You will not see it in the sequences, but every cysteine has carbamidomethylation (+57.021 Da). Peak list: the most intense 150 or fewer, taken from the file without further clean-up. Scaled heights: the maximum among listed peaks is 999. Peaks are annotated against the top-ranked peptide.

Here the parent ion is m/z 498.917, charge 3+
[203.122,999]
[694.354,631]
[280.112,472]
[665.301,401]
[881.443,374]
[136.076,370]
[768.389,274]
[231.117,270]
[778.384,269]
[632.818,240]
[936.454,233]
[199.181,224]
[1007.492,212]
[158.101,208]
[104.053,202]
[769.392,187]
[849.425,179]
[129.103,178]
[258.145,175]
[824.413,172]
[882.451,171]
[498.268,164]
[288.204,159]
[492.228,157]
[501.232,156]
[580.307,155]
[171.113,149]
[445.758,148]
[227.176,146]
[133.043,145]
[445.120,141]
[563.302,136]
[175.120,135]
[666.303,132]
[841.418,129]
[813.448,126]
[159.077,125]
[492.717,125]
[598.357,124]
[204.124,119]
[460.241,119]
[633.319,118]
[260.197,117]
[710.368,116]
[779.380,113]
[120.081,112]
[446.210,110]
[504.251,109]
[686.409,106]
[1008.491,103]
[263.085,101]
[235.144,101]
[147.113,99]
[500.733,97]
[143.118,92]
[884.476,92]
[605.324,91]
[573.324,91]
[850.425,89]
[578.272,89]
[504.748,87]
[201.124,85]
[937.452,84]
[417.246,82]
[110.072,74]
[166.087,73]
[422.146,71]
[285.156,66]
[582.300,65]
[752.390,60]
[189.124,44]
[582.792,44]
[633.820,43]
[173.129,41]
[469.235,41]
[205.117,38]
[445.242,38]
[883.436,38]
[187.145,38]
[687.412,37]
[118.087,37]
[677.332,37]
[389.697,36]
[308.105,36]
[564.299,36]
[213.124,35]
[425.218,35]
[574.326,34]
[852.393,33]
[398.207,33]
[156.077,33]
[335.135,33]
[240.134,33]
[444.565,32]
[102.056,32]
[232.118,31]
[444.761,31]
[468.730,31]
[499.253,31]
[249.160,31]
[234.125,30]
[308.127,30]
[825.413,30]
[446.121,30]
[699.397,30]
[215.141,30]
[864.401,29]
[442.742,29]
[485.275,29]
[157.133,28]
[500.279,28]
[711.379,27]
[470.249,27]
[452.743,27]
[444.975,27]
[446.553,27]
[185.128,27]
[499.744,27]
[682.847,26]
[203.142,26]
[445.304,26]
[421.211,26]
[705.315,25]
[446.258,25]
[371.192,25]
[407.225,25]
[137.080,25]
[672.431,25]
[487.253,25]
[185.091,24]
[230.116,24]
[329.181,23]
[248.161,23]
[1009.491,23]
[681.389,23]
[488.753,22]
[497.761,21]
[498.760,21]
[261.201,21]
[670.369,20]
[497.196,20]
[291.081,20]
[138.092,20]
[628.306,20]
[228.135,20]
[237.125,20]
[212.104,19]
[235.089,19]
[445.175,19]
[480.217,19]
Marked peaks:
y2 +YH[Oxidation] 335.135
y4 +SR 578.272
y5 +S 665.301
y6 +L 778.384
y6++ 389.697
y7 +A 849.425
y7++ 425.218
y8 +S 936.454
y8++ 468.730
y9 +A 1007.492
y9++ 504.251
y11++ +GV 582.300
y12++ +T 632.818
b2 +MV 231.117
b5-H2O 470.249
a2 203.122
int(ASA-H2O) 212.104
int(GVA) 228.135
int(ASA) 230.116
int(VTG-H2O) 240.134
int(VTG) 258.145
int(TGVA) 329.181
immonium M 104.053
immonium H 110.072
immonium Y 136.076
immonium Y iso1 137.080
a2 iso1 204.124
b2 iso1 232.118
y9++ iso1 504.748
y12++ iso1 633.319
y12++ iso2 633.820
y5 iso1 666.303
y6 iso1 779.380
y7 iso1 850.425
y8 iso1 937.452
y9 iso1 1008.491
y9 iso2 1009.491
Hits:
1. MVTGVASALSSRYH[Oxidation] (prob. 0.65)
Observed mass: 1493.729 Da

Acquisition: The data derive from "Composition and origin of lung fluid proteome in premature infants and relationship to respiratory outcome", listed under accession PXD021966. Sample source (organism): Homo sapiens. Sample conditions: material: tracheal aspirate; clinical group: intubated premature infant with lung injury. Cleaved with trypsin. Fragmentation by HCD; spectra measured on Q Exactive.